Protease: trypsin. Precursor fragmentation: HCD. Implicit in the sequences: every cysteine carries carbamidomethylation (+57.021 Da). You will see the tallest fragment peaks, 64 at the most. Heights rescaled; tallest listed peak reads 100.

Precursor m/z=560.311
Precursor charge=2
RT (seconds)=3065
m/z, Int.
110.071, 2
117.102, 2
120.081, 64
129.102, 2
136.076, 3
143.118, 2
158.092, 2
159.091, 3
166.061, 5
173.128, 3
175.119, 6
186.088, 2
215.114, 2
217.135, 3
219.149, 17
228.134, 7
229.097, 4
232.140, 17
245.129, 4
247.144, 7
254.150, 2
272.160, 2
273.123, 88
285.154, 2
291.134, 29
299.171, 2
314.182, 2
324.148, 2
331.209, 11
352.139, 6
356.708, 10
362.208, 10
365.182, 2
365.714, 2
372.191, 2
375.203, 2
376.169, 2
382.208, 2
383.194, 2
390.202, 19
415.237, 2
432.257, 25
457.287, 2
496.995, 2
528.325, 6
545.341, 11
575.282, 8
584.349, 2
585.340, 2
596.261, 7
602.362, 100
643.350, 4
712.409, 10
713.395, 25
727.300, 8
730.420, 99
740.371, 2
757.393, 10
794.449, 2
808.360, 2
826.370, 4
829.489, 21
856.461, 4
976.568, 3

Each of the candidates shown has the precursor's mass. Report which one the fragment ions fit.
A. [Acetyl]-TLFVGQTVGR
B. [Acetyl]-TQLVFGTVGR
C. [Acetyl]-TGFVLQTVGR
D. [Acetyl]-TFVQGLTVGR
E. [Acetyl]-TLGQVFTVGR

The answer is D.

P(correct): 99%
Labelled peaks:
mz,ion
175.119,y1
232.140,y2
331.209,y3
432.257,y4
545.341,y5
602.362,y6
730.420,y7
365.714,y7++
829.489,y8
291.134,b2
390.202,b3
575.282,b5
158.092,y1-NH3
215.114,y2-NH3
314.182,y3-NH3
584.349,y6-H2O
585.340,y6-NH3
712.409,y7-H2O
713.395,y7-NH3
356.708,y7-H2O++
273.123,b2-H2O
372.191,b3-H2O
362.208,a3
186.088,internal QG
219.149,internal FV-CO
228.134,internal VQ
247.144,internal FV
254.150,internal GLT-H2O
272.160,internal GLT
285.154,internal VQG
299.171,internal QGL
375.203,internal FVQ
120.081,Imm-F